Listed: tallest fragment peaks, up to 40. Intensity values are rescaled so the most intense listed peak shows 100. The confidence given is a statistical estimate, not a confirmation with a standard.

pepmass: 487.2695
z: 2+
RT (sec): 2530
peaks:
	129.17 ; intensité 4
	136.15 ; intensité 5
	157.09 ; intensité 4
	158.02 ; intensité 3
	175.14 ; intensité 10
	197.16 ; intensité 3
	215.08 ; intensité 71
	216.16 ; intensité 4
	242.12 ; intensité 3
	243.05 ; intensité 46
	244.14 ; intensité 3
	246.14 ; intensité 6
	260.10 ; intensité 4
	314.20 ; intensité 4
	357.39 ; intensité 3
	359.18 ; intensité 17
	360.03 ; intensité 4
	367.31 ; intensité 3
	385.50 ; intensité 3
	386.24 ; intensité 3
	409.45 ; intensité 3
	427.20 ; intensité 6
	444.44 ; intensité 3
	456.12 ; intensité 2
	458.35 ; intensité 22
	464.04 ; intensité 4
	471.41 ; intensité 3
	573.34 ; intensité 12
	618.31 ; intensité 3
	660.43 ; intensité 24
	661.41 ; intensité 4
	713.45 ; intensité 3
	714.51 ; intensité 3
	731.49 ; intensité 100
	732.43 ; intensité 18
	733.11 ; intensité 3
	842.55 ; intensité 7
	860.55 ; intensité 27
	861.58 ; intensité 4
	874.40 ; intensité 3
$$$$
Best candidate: IEASDVLAR [0.99]
Modified residues: none; Formula: C41H72N12O15; Monoisotopic mass: 972.5240 Da; Mass error: +0.4 ppm; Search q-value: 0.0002; Protein match: UDP-N-acetylglucosamine 2-epimerase (TK0001_1609, A0A2N9ALI2); Neutral mass: 972.524 Da
Assigned peaks:
ion	m/z
y1-H2O	157.09
y1	175.14
a2	215.08
b2	243.05
y2	246.14
b3	314.20
y3	359.18
y3 isotope	360.03
y4	458.35
y5	573.34
y6	660.43
y6 isotope	661.41
y7-H2O	713.45
y7	731.49
y7 isotope	732.43
y8-H2O	842.55
y8	860.55
y8 isotope	861.58

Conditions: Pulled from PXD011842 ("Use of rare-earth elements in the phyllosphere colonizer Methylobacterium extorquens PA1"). Origin (species): Methylorubrum extorquens PA1. Sample conditions: strain: PA1; material: bacterial cells. The peptides result from digestion with trypsin. How were the spectra acquired? On Orbitrap Fusion, using HCD. Expect fragment mass errors of up to 0.5 m/z.